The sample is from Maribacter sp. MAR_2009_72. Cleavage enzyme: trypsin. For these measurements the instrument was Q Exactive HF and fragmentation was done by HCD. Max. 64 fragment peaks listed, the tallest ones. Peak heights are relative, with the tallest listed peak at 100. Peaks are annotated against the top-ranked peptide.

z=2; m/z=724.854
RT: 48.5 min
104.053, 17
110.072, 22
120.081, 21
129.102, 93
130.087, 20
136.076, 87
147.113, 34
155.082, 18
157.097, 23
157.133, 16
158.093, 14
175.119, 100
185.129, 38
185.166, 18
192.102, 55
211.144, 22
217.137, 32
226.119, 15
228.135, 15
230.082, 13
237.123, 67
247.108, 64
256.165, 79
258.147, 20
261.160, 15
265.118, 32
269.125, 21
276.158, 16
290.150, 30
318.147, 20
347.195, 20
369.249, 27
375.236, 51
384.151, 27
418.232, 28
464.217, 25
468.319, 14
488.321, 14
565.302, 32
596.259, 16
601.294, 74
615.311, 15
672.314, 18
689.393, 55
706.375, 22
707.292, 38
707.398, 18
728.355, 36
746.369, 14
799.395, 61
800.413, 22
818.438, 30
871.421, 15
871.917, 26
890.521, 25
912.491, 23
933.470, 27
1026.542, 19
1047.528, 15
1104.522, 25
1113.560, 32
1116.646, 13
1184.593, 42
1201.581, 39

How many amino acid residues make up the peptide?
13 residues long.

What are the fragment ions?
y_1 +K at 147.113, y_2 +E at 276.158, y_3 +A at 347.195, y_4 +A at 418.232, y_5 +F at 565.302, y_6 +Y at 728.355, y_7 +A at 799.395, y_8 +L at 912.491, y_9 +N at 1026.542, y_10 +S at 1113.560, y_11 +A at 1184.593, b_2 +YT at 265.118, y_1-18 at 129.102, y_1-17 at 130.087, y_2-18 at 258.147, b_2-18 at 247.108, b_3-18 at 318.147, a_2 at 237.123, internal-FAA at 290.150, F immonium at 120.081, Y immonium at 136.076

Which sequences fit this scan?
YTASNLAYFAAEK
Estimated probability: 0.99

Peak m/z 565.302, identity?
m/z 565.302 is assigned as y_5, that is, the last 5 residues (FAAEK), charge 1+.

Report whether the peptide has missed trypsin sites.
None present.

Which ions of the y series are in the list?
y1, y2, y3, y4, y5, y6, y7, y8, y9, y10 and y11.